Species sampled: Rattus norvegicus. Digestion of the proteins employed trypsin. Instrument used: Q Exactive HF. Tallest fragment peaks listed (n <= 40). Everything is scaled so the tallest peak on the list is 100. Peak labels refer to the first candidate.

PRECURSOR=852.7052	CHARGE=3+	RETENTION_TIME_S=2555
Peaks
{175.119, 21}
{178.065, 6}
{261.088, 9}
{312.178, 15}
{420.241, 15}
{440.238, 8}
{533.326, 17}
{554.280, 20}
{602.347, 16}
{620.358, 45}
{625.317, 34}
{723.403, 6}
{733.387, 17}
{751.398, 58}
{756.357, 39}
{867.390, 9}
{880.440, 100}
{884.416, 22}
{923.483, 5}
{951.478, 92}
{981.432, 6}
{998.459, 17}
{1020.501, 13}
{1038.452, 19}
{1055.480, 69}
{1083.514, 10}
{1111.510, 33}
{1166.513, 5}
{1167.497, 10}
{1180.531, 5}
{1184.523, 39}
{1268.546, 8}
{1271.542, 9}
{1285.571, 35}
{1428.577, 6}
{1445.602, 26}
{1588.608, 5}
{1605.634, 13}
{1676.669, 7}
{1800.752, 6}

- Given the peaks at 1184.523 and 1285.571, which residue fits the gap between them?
  Subtraction gives 101.048, which matches the residue mass of threonine (T) (101.048).

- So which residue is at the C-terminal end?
  Arginine, symbol R.

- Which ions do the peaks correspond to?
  {"b5": 880.44, "b6": 951.48, "y9": 1055.48, "b4": 751.40, "b3": 620.36, "y10": 1184.52, "y6": 756.36, "y11": 1285.57, "y5": 625.32, "b7": 1111.51, "y12": 1445.60, "y7": 884.42, "y1": 175.12, "y4": 554.28, "y9-NH3": 1038.45, "b4-H2O": 733.39, "y8": 998.46, "b2": 533.33, "b3-H2O": 602.35, "b1": 420.24, "y2": 312.18, "y13": 1605.63, "y10-NH3": 1167.50, "a7": 1083.51, "y7-NH3": 867.39, "int ME": 261.09, "b8": 1271.54, "y3": 440.24, "y11-NH3": 1268.55, "y14": 1676.67, "y8-NH3": 981.43, "y12-NH3": 1428.58, "a4": 723.40, "b13": 1800.75, "y13-NH3": 1588.61, "y10-H2O": 1166.51, "a6": 923.48}

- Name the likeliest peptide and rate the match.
  (+304.21)-DISMEAC(+57.02)C(+57.02)TEGNQMANQHR
Probability: 99%

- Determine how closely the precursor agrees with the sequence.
  The theoretical m/z is 852.7055, which gives an error of -0.3 ppm.

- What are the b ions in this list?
  b1, b2, b3, b4, b5, b6, b7, b8 and b13.